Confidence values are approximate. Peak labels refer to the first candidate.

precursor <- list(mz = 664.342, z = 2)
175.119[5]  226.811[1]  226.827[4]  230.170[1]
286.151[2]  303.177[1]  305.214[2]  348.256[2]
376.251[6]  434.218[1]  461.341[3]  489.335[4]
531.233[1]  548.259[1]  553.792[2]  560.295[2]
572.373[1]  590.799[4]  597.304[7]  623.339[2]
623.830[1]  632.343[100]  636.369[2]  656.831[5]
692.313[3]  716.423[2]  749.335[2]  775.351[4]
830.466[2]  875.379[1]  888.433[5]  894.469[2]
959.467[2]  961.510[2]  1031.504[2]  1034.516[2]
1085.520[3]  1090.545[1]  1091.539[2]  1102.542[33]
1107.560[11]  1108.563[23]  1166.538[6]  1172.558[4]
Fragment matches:
m/z 175.119: y1
m/z 286.151: y2-NH3
m/z 303.177: y2
m/z 305.214: whole tag
m/z 348.256: a1
m/z 376.251: b1
m/z 434.218: y3
m/z 461.341: a2
m/z 489.335: b2
m/z 531.233: y4-NH3
m/z 548.259: y4
m/z 572.373: b3-CH4SO
m/z 632.343: p-CH4SO++
m/z 636.369: b3
m/z 692.313: y6
m/z 716.423: b5-CH4SO
m/z 775.351: y7-CH4SO
m/z 830.466: b6-CH4SO
m/z 888.433: y8-CH4SO
m/z 894.469: b6
m/z 961.510: b7-CH4SO
Suggested sequence: [TMTpro]-ALM[Oxidation]GSNMQR 90%
Chemical formula: C47[13C]7H95N15[15N]2O17S2 | Calculated mass: 1326.6709 Da | Share of listed intensity explained: 56% | Protein match: DNA-directed RNA polymerase subunit beta (rpoB, Q6MJ09) | Observed mass: 1326.669 Da | Order taken from the database: G4-S5

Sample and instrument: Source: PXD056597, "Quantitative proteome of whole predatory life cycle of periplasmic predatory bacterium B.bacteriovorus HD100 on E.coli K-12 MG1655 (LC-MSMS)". Sample organism: Bdellovibrio bacteriovorus HD100. Recorded for this sample: strain: HD100 and K-12 MG1655; material: cell pellet; genotype: wild type; medium: Ca/HEPES buffer. The proteins underwent trypsin digestion. Instrument: Orbitrap Fusion Lumos.